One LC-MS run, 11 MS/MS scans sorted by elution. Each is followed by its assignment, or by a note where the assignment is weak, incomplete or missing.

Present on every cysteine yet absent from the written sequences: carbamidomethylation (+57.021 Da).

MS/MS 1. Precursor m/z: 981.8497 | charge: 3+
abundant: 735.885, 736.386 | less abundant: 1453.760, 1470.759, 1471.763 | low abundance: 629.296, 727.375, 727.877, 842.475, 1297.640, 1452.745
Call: none found

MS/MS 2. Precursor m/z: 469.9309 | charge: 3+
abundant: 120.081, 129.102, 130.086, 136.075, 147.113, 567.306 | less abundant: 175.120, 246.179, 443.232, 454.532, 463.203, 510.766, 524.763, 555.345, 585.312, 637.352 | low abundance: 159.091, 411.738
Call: WRLEGKDYIVK isolated at M+1 (prob. 99%)
Organism: Pseudomonas putida; Order not fixed by the main ion series: W1-E4, G5-K6
Peak annotations:
147.113,y1
246.179,y2
637.352,y5
411.738,y7 2+
585.312,b4
443.232,b7 2+
524.763,b8 2+
129.102,y1-H2O
130.086,y1-NH3
567.306,b4-H2O
136.075,Y immonium
159.091,W immonium

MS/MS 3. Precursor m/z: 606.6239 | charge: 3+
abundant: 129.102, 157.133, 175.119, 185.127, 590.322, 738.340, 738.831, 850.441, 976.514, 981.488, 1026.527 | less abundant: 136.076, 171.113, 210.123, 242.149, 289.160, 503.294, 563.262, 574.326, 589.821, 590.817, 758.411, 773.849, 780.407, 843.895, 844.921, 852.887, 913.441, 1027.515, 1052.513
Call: IGTAGGN[+0.9840]GHAMEFAGSAIR (prob. 90%)
Organism: Pseudomonas putida; Order not fixed by the main ion series: G5-H9, E12-F13, G15-I18
Peak annotations:
175.119,y1
503.294,y5
574.326,y6
850.441,y8
981.488,y9
1052.513,y10
738.340,y15 2+
773.849,y16 2+
852.887,y18 2+
171.113,b2
843.895,y18-H2O 2+

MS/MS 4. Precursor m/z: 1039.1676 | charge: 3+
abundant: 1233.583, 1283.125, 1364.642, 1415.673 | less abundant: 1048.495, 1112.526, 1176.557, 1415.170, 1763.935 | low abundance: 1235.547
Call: GNITYVNQQFCSISGYSREELLGANHR isolated at M+2 (prob. 85%)
Organism: Pseudomonas putida; Order not fixed by the main ion series: G1-I3, F10-R27
Peak annotations:
1048.495,y18 2+
1112.526,y19 2+
1176.557,y20 2+
1233.583,y21 2+
1283.125,y22 2+
1364.642,y23 2+
1415.170,y24 2+
1415.673,y24 2+ isotope

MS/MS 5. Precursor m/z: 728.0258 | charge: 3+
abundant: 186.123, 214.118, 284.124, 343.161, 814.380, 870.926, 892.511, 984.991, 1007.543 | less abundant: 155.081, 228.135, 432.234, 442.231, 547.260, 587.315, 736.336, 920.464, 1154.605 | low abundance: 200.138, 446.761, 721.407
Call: NVEVIGVSIDSHFTHN[+0.9840]AWR (prob. 90%)
Organism: Pseudomonas putida; Order not fixed by the main ion series: N1-V2, G6-V7, S8-H15, A17-R19
Peak annotations:
432.234,y3
547.260,y4
736.336,y12 2+
814.380,y14 2+
870.926,y15 2+
920.464,y16 2+
984.991,y17 2+
214.118,b2
343.161,b3
442.231,b4
186.123,a2

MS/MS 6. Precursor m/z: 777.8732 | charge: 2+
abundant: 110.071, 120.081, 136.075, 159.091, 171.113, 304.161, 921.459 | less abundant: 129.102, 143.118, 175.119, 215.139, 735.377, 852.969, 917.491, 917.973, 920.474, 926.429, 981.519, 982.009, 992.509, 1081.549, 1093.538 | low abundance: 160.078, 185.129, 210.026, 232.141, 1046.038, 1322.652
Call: MTTQTAWQN[+0.9840]LFGR (prob. 70%); or MTTQTAWQ[+0.9840]NLFGR (prob. 25%)
Organism: Pseudomonas putida
Peak annotations (first sequence):
175.119,y1
232.141,y2
735.377,y6
921.459,y7
1093.538,y9
1322.652,y11
120.081,F immonium
159.091,W immonium

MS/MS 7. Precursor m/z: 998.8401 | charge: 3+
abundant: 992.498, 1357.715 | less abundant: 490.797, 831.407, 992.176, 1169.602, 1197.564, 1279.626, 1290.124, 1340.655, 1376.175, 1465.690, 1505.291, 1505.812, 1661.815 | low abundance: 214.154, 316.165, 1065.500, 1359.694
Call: QLADEVGDKVLYPVSEAIDKTMWEQK isolated at M+2 (prob. 55%); or Q[+0.9840]LADEVGDKVLYPVSEAIDKTMWEQK isolated at M+1 (prob. 5%)
Peak annotations (first sequence):
1065.500,y8
1465.690,y12
1661.815,y14
831.407,y14 2+
1340.655,y23 2+
1376.175,y24 2+
214.154,a2
992.498,p-NH3 3+

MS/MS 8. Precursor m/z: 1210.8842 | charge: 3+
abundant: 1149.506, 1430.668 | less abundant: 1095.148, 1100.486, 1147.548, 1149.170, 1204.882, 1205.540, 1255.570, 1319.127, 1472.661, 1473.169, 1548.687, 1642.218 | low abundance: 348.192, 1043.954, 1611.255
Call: AIYWNDDDKGTTYREEEIPADMVELANEWR isolated at M+1 (prob. 40%)
Peak annotations:
1147.548,y9
1430.668,y12
1319.127,y22 2+
1548.687,y26 2+
1149.170,y28 3+
348.192,b3
1043.954,b17 2+
1100.486,b18 2+
1204.882,p-NH3 3+
1149.506,y28 3+ isotope

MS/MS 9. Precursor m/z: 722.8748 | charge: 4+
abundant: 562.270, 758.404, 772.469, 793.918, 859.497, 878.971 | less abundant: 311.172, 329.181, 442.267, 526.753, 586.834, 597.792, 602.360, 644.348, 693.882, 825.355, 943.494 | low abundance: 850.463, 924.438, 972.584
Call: LNTIISEACEGLAEVDGDLIQRETLK isolated at M+1 (prob. 30%); or LNTIVTEACEGLAEVDGDLIQRETLK isolated at M+1 (prob. 30%); or LNTIISEACEGLAEVDGELIQRDTLK isolated at M+1 (prob. 30%)
Peak annotations (first sequence):
586.834,y10 2+
644.348,y11 2+
693.882,y12 2+
758.404,y13 2+
793.918,y14 2+
850.463,y15 2+
878.971,y16 2+
943.494,y17 2+
329.181,b3
442.267,b4
311.172,b3-H2O

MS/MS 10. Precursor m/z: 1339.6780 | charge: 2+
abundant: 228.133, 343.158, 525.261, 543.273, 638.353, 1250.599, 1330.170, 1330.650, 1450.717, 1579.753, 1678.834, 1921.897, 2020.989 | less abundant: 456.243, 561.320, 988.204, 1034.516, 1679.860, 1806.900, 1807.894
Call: NLDLSIVDQVETVTDEESKAMAIR isolated at M+2 (prob. 98%)
Organism: Pseudomonas putida; Order not fixed by the main ion series: N1-L2, T12-V13, T14-D15, E16-K19, A20-R24
Peak annotations:
561.320,y5
1034.516,y9
1250.599,y11
1450.717,y13
1579.753,y14
1678.834,y15
1806.900,y16
1921.897,y17
2020.989,y18
228.133,b2
343.158,b3
456.243,b4
543.273,b5
525.261,b5-H2O
638.353,b6-H2O
1330.170,p-NH3 2+
1807.894,y16 isotope

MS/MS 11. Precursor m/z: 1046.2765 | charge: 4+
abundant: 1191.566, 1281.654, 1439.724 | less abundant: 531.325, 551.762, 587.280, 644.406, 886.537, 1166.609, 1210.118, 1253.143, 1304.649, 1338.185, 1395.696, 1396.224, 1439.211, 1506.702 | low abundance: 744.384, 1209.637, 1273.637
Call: TLTRLDSDMSALSDLGSSTQQLWCGKDTNIELLTAALR isolated at M+1 (prob. 90%)
Organism: Pseudomonas putida; Order not fixed by the main ion series: T1-A11, S18-I30, E31-L32, T34-R38
Peak annotations:
531.325,y5
644.406,y6
886.537,y8
1209.637,y21 2+
1253.143,y22 2+
1281.654,y23 2+
1338.185,y24 2+
1395.696,y25 2+
1439.211,y26 2+
1191.566,b11
1304.649,b12
1506.702,b14
551.762,b10-H2O 2+
587.280,b11-H2O 2+
1439.724,y26 2+ isotope

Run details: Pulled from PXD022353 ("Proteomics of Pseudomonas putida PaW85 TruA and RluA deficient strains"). Taxonomy: Pseudomonas putida KT2440. The sample: strain: PaW85 (KT2440 isogenic); material: whole cells; genotype: wild type; medium: M9 glucose + casamino acids; time: mid-log phase. Digestion enzyme: trypsin. The mass spectrometer used for acquisition was LTQ Orbitrap XL.